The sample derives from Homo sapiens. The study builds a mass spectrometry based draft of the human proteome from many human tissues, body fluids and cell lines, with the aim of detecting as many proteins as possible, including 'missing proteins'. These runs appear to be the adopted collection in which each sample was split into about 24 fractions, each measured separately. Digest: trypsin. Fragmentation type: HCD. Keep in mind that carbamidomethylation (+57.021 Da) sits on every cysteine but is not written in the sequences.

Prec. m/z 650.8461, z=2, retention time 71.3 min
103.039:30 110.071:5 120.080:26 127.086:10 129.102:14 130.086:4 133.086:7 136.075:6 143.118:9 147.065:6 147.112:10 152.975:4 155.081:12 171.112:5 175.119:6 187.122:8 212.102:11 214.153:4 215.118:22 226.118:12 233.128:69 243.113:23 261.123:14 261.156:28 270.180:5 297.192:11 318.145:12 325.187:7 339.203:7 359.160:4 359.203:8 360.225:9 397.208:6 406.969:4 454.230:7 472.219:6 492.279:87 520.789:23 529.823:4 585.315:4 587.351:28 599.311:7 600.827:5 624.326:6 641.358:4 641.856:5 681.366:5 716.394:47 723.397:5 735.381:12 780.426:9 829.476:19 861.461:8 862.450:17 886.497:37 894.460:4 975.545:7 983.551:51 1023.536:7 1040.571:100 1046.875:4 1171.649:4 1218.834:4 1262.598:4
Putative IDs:
1. [Acetyl]-AFGPGLEGGLVNK - very strong, 99%
PTMs: acetylation on the N-terminus; Mass error: -3.6 ppm; Intensity explained: 73%; Protein: Filamin-C (FLNC, Q14315); Location: 1355-1367; Residues whose order the peaks leave open: A1-F2, G8-L10
Assignments: 120.08: imm. F | 127.09: int(GP-28) | 129.10: y1-18 | 130.09: y1-17 | 143.12: int(GL-28) | 147.11: y1 | 155.08: int(GP) | 171.11: int(GL) | 212.10: int(GPG) | 233.13: a2 | 243.11: b2-18 | 261.12: b2 | 261.16: y2 | 270.18: int(GLV) | 318.15: b3 | 325.19: int(GPGL) | 360.23: y3 | 397.21: int(PGLE) | 454.23: int(PGLEG) | 472.22: b5 | 492.28: y10^2 | 520.79: y11^2 | 585.32: y12-18^2 | 587.35: y6 | 716.39: y7 | 829.48: y8 | 886.50: y9 | 983.55: y10 | 1023.54: y11-17 | 1040.57: y11